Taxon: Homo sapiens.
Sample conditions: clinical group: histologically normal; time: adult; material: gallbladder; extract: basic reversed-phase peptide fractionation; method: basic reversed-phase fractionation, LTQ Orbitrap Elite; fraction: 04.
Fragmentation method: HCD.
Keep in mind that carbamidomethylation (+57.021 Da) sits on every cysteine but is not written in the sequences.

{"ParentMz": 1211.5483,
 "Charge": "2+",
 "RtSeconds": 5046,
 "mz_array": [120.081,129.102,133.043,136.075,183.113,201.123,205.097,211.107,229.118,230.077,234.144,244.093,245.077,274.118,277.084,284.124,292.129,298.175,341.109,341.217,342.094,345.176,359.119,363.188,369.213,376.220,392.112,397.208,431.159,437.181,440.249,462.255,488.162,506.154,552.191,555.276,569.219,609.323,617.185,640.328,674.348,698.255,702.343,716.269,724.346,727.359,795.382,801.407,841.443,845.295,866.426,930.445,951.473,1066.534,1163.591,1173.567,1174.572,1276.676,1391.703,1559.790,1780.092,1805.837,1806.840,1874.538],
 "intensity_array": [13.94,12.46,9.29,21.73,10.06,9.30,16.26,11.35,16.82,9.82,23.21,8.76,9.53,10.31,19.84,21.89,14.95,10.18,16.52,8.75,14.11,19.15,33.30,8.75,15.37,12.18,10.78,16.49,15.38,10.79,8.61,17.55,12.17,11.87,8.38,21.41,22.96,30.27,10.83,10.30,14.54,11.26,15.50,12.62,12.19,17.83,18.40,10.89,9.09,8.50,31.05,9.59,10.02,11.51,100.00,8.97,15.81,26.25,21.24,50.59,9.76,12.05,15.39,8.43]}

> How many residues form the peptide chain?
Residues: 22.

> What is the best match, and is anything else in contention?
EVENDEM(+15.99)PADLPSLAADFVESK [99%]

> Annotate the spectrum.
120.081,Imm-F
129.102,y1-H2O
201.123,a2
211.107,b2-H2O
229.118,b2
230.077,int(ND)
234.144,y2
244.093,int(EN)
245.077,int(DE)
277.084,int(EM(+15.99))
284.124,int(PAD)
298.175,int(LPS)
341.109,int(END-H2O)
345.176,y3-H2O
359.119,int(END)
363.188,y3
369.213,int(PSLA)
392.112,int(DEM(+15.99))
397.208,int(PADL)
431.159,int(M(+15.99)PAD)
440.249,int(PSLAA)
462.255,y4
488.162,int(ENDE)
506.154,int(NDEM(+15.99))
555.276,int(PSLAAD)
569.219,b5-H2O
609.323,y5
698.255,b6-H2O
716.269,b6
724.346,y6
795.382,y7
845.295,b7-H2O
866.426,y8
1066.534,y10
1163.591,y11
1276.676,y12
1391.703,y13
1559.790,y15

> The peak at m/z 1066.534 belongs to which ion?
At m/z 1066.534: y10, corresponding to the last 10 residues (SLAADFVESK), charge 1+.

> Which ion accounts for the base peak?
The signal at m/z 1163.591 is annotated y11: the last 11 residues (PSLAADFVESK), charge 1+.

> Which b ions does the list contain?
b2 and b6.

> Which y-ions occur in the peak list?
y2, y3, y4, y5, y6, y7, y8, y10, y11, y12, y13 and y15.